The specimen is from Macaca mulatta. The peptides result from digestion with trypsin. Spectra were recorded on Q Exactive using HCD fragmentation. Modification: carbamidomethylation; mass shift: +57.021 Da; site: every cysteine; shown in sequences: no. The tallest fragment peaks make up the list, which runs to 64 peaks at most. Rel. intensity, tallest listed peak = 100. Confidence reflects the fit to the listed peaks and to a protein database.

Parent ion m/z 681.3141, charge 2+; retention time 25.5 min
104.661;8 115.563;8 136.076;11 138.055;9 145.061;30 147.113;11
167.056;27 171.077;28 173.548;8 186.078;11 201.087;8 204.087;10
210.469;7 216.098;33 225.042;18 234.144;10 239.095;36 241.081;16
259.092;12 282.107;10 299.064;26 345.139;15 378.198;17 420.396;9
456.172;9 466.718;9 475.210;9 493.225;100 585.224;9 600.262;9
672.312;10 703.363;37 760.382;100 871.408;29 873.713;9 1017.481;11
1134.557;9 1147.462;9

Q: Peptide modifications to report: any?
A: No, none.

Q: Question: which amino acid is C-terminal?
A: That is lysine (K).

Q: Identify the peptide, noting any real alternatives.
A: SGAEEQGPIDGSSK (near certain)

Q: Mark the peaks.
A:
mz,ion
145.06,b2
147.11,y1
201.09,internal-AE
216.10,b3
234.14,y2
241.08,internal-EE-H2O
259.09,internal-EE
345.14,b4
378.20,y4
456.17,b5-H2O
475.21,y5-H2O
493.23,y5
585.22,b6-NH3
672.31,precursor-H2O^2
703.36,y7
760.38,y8
871.41,y9-NH3
1017.48,y10